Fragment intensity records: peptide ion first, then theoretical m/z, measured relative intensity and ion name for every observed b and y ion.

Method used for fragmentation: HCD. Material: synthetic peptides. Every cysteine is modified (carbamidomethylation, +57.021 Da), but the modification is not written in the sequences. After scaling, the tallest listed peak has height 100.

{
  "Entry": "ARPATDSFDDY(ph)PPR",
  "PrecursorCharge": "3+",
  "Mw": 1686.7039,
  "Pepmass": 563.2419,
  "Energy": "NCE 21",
  "mz": [175.119,185.116,228.146,272.172,350.175,364.144,369.224,396.235,421.658,423.709,481.222,495.192,497.283,538.736,612.254,612.310,660.251,699.342,727.281,730.790,808.841,842.308,846.410,961.437,989.376,1076.464],
  "I": [2.0,4.0,13.0,4.0,20.0,23.0,47.0,5.0,46.0,17.0,26.0,29.0,9.0,17.0,22.0,17.0,22.0,70.0,50.0,7.0,1.0,100.0,31.0,15.0,8.0,5.0],
  "annotation": ["y1","y3^2+","b2","y2","b7^2+","y5^2+","y3","b4","y6^2+","b8^2+","b9^2+","y7^2+","b5","b10^2+","y4","b6","b11^2+","b7","y5","y12^2+","y13^2+","y6","b8","b9","y7","b10"]
}

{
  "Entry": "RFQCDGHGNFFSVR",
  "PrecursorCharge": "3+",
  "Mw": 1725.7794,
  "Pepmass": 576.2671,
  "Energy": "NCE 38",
  "mz": [175.119,216.621,274.187,304.177,361.219,432.235,451.190,479.701,482.243,508.288,510.754,536.723,592.266,610.257,655.356,707.293,712.312,764.314,769.399,826.421,901.373,958.395,963.480,1020.501],
  "I": [63.0,2.0,7.0,10.0,21.0,17.0,24.0,17.0,11.0,38.0,3.0,30.0,7.0,8.0,33.0,82.0,2.0,100.0,28.0,92.0,5.0,2.0,4.0,3.0],
  "annotation": ["y1","b3^2+","y2","b2","y3","b3","b7^2+","b8^2+","y8^2+","y4","y9^2+","b9^2+","b4","b10^2+","y5","b5","y12^2+","b6","y6","y7","b7","b8","y8","y9"]
}

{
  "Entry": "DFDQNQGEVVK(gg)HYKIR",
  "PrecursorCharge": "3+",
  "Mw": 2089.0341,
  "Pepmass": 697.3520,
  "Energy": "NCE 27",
  "mz": [175.119,263.103,288.203,358.714,378.130,416.298,479.783,506.188,529.317,578.851,579.361,620.231,643.372,671.883,716.420,735.912,748.290,792.934,856.963,914.477,958.558,1057.626,1156.695,1342.759],
  "I": [8.0,36.0,4.0,5.0,19.0,6.0,7.0,4.0,9.0,11.0,15.0,5.0,6.0,66.0,13.0,28.0,3.0,78.0,31.0,100.0,9.0,7.0,3.0,4.0],
  "annotation": ["y1","b2","y2","y5^2+","b3","y3","y6^2+","b4","y7^2+","y8^2+","y4","b5","y9^2+","y10^2+","y5","y11^2+","b6","y12^2+","y13^2+","y14^2+","y6","y7","y8","y10"]
}

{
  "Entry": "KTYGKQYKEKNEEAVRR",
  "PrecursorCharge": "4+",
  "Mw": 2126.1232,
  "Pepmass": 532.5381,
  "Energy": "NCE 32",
  "mz": [175.119,230.150,251.166,315.688,437.230,474.588,499.277,501.278,517.274,559.973,565.799,578.980,629.847,633.334,667.017,711.378,775.408,867.966],
  "I": [16.0,4.0,20.0,20.0,8.0,8.0,4.0,20.0,8.0,8.0,28.0,32.0,12.0,68.0,100.0,16.0,12.0,12.0],
  "annotation": ["y1","b2","y4^2+","y5^2+","y7^2+","y11^3+","b8^2+","y8^2+","y12^3+","y13^3+","y9^2+","y14^3+","y10^2+","y15^3+","y16^3+","y11^2+","y12^2+","y14^2+"]
}

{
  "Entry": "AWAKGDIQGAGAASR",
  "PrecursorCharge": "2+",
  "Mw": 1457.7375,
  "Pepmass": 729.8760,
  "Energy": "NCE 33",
  "mz": [175.119,258.124,262.151,329.161,333.188,404.225,461.247,514.277,532.284,565.799,589.305,601.318,629.304,694.357,717.364,742.388,830.448,945.475,1002.496,1130.591,1201.628],
  "I": [6.0,44.0,3.0,10.0,5.0,2.0,7.0,4.0,6.0,45.0,28.0,38.0,8.0,7.0,30.0,4.0,31.0,16.0,100.0,23.0,28.0],
  "annotation": ["y1","b2","y2","b3","y3","y4","y5","b5","y6","y12^2+","y7","y13^2+","b6","y14^2+","y8","b7","y9","y10","y11","y12","y13"]
}

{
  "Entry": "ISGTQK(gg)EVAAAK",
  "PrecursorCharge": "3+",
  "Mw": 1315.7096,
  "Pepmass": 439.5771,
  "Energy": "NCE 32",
  "mz": [147.113,201.123,218.150,289.187,360.224,415.740,459.293,479.769,530.293,550.291,558.804,588.335,602.320,830.473,958.532],
  "I": [67.0,34.0,78.0,54.0,98.0,8.0,66.0,7.0,24.0,11.0,10.0,100.0,22.0,71.0,22.0],
  "annotation": ["y1","b2","y2","y3","y4","y7^2+","y5","y8^2+","y9^2+","b10^2+","y10^2+","y6","y11^2+","y7","y8"]
}

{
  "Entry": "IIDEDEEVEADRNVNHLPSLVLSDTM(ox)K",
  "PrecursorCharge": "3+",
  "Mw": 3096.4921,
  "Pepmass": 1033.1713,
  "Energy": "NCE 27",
  "mz": [227.175,395.196,920.491,939.927,996.469,1013.523,1078.044,1106.576,1219.660,1352.159,1436.169],
  "I": [6.7,6.7,13.3,73.3,100.0,6.7,13.3,100.0,13.3,6.7,26.7],
  "annotation": ["b2","y3","y16^2+","b16^2+","b17^2+","y18^2+","y19^2+","y10","y11","b24^2+","y25^2+"]
}

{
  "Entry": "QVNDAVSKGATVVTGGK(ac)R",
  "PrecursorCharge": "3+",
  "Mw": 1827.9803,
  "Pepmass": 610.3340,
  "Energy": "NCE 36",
  "mz": [175.119,228.134,280.661,402.246,459.267,558.330,560.315,601.846,627.310,651.380,659.383,686.899,744.412,758.452,801.434,859.500,930.537,987.558,1115.653,1202.685],
  "I": [11.0,12.0,3.0,8.0,44.0,8.0,100.0,12.0,2.0,2.0,82.0,6.0,5.0,25.0,13.0,24.0,13.0,52.0,6.0,19.0],
  "annotation": ["y1","b2","y5^2+","y3","y4","y11^2+","y5","y12^2+","b6","y13^2+","y6","y14^2+","y15^2+","y7","y16^2+","y8","y9","y10","y11","y12"]
}

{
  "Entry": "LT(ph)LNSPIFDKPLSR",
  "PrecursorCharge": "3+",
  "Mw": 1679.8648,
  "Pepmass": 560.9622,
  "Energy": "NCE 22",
  "mz": [236.648,295.105,300.695,408.189,431.743,472.288,522.232,536.811,580.327,600.383,637.349,693.891,715.410,784.398,862.478],
  "I": [3.0,23.0,9.0,3.0,8.0,16.0,4.0,15.0,37.0,3.0,75.0,100.0,3.0,30.0,4.0],
  "annotation": ["y4^2+","b2","y5^2+","b3","y7^2+","y4","b4","y9^2+","y10^2+","y5","y11^2+","y12^2+","y6","y13^2+","y7"]
}

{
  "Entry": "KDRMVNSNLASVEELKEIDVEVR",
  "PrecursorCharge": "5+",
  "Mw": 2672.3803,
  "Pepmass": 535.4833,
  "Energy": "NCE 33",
  "mz": [175.119,244.129,274.187,403.230,416.211,473.232,494.277,502.298,529.774,550.819,565.293,608.809,615.340,617.325,630.339,658.343,679.862,730.409,772.912,787.386,831.414,859.452,945.457,987.547],
  "I": [61.9,7.9,61.9,52.6,7.9,100.0,30.3,48.7,77.6,15.8,26.3,42.1,27.6,57.9,23.7,10.5,69.7,35.5,44.8,7.9,9.2,64.5,14.5,27.6],
  "annotation": ["y1","b2","y2","y3","b7^2+","b8^2+","y8^2+","y4","b9^2+","y9^2+","b10^2+","b11^2+","y10^2+","y5","b5","b12^2+","y11^2+","y6","y13^2+","b14^2+","b7","y7","b8","y8"]
}

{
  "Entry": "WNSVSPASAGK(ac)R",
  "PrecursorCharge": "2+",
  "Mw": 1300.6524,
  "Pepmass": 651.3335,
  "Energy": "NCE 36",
  "mz": [175.119,301.130,364.706,388.162,402.246,473.283,560.315,631.352,728.405,815.437,914.505,1001.537,1115.580],
  "I": [11.0,23.0,6.0,14.0,6.0,6.0,14.0,11.0,100.0,100.0,26.0,51.0,17.0],
  "annotation": ["y1","b2","y7^2+","b3","y3","y4","y5","y6","y7","y8","y9","y10","y11"]
}